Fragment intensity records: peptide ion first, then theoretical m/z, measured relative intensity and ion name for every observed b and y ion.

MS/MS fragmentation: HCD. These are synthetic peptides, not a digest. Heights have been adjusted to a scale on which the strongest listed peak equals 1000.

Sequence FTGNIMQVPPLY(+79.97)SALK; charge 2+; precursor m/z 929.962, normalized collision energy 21
147.113/10 y1
420.188/20 b4
533.272/90 b5
661.296/10 y5
664.312/40 b6
792.371/50 b7
805.904/40 y14^2
891.439/460 b8
968.485/1000 y8
1067.554/110 y9
1195.612/20 y10
1326.653/120 y11

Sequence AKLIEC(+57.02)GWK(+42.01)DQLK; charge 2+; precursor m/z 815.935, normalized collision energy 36
147.113/260 y1
200.139/1000 b2
260.197/200 y2
313.223/730 b3
388.255/270 y3
426.307/200 b4
503.282/520 y4
673.388/490 y5
859.467/160 y6
916.489/490 y7
958.482/40 b8
1076.519/530 y8
1205.562/640 y9
1243.614/40 b10
1318.646/430 y10
1371.673/40 b11
1431.730/210 y11

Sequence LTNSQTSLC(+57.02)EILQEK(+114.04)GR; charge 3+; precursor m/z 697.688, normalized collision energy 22
175.119/120 y1
215.139/280 b2
232.140/120 y2
329.182/60 b3
422.735/140 y6^2
474.278/160 y3
479.277/80 y7^2
544.273/70 b5
603.321/240 y4
623.814/120 y9^2
645.320/60 b6
680.356/160 y10^2
723.872/150 y11^2
731.379/560 y5
774.396/370 y12^2
838.425/240 y13^2
844.464/420 y6
881.941/290 y14^2
930.462/200 b15^2
938.963/1000 y15^2
989.487/230 y16^2
1134.510/210 b10
1247.594/160 b11

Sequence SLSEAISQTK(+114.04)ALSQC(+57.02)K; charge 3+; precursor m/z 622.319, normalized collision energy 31
147.113/200 y1
201.123/940 b2
288.155/140 b3
307.143/410 y2
417.198/110 b4
435.202/140 y3
474.750/70 y7^2
488.235/160 b5
522.234/970 y4
525.274/160 y8^2
580.301/80 b10^2
589.303/110 y9^2
601.319/50 b6
632.819/650 y10^2
635.318/540 y5
672.362/70 b12^2
689.361/370 y11^2
706.355/1000 y6
715.878/70 b13^2
724.880/350 y12^2
789.401/170 y13^2
832.917/840 y14^2
948.493/320 y7
1049.541/500 y8
1159.595/30 b10
1177.599/180 y9
1264.631/690 y10

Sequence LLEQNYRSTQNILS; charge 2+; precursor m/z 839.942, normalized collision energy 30
219.134/130 y2
227.175/440 b2
356.218/100 b3
484.277/40 b4
553.285/70 b9^2
598.320/30 b5
617.315/290 b10^2
674.336/1000 b11^2
730.878/300 b12^2
761.383/40 b6
917.484/100 b7
918.500/100 y8
1004.516/50 b8
1081.564/50 y9
1105.564/150 b9
1195.607/70 y10
1233.622/210 b10
1323.665/40 y11
1347.665/370 b11
1452.708/70 y12
1460.749/130 b12